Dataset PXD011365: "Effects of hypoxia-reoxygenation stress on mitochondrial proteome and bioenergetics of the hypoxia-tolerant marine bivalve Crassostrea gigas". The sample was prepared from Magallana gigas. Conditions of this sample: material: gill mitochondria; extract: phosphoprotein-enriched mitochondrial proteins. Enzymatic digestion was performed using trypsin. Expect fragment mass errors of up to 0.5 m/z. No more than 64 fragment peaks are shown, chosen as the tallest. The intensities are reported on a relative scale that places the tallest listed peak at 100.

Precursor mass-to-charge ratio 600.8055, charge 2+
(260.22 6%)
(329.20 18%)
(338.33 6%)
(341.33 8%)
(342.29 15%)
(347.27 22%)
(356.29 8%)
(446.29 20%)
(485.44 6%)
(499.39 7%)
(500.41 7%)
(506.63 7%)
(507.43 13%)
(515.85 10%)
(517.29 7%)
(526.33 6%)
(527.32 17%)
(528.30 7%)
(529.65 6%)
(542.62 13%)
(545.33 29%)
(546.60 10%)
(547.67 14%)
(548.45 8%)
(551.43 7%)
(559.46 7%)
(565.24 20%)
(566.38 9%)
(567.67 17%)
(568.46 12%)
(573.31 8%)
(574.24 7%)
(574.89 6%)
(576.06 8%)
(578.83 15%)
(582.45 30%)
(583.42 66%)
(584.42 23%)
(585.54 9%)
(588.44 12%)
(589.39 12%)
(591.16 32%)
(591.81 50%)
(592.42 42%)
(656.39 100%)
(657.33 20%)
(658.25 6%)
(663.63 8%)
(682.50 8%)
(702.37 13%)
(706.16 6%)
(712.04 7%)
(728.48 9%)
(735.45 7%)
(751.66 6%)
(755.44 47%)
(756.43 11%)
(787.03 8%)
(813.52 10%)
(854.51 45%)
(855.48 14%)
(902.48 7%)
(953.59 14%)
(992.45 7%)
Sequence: C(cam)SVVVPNNSPK
Estimated probability: 99%
PTMs: carbamidomethylation on C1 | Calculated mass: 1199.5969 Da | Neutral mass: 1199.596 Da
Labelled peaks: 329.20: b(3)-H2O | 347.27: b(3) | 446.29: b(4) | 517.29: a(5) | 527.32: b(5)-H2O | 528.30: b(5)-H2O iso1 | 545.33: b(5) | 559.46: y(5) | 591.81: prec-H2O^2 | 656.39: y(6) | 657.33: y(6) iso1 | 755.44: y(7) | 854.51: y(8) | 855.48: y(8) iso1 | 953.59: y(9)